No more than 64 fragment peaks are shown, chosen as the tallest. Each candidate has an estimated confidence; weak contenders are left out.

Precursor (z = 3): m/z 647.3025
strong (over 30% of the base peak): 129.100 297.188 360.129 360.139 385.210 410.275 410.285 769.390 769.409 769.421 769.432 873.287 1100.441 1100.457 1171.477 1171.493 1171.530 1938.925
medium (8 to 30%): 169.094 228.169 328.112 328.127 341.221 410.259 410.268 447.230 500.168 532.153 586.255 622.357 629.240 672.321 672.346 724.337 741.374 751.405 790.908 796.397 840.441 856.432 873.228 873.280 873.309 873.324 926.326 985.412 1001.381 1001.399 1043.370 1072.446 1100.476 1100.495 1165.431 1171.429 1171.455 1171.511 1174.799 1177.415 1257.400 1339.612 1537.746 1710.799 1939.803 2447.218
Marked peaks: 228.17 = b2; 297.19 = int PAK; 328.11 = int PDD; 360.14 = y3; 385.21 = y7^2; 410.28 = int PAKI; 586.26 = b10^2; 622.36 = int PAKIPD; 672.35 = y6; 724.34 = b6-17; 741.37 = b6; 751.41 = y7-18; 769.41 = y7; 790.91 = b14^2; 840.44 = y8; 985.41 = b8; 1072.45 = a9; 1100.46 = b9; 1171.49 = b10; 1339.61 = b12
Suggested sequence: VKPDDWDEDAPAKIPDE - high, 99%
Elemental formula: C85H126N20O32
Monoisotopic mass: 1938.8847 Da
Species: Homo sapiens
Neutral mass: 1938.886 Da
Residues the ladder does not order: V1-K2, P3-W6, D7-E8, K13-I14, P15-E17

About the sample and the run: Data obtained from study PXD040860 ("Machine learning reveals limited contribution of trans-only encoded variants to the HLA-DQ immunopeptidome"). In terms of species, the sample is from Homo sapiens. Enzyme field: none; sample not digested. Spectrometer: TripleTOF 5600.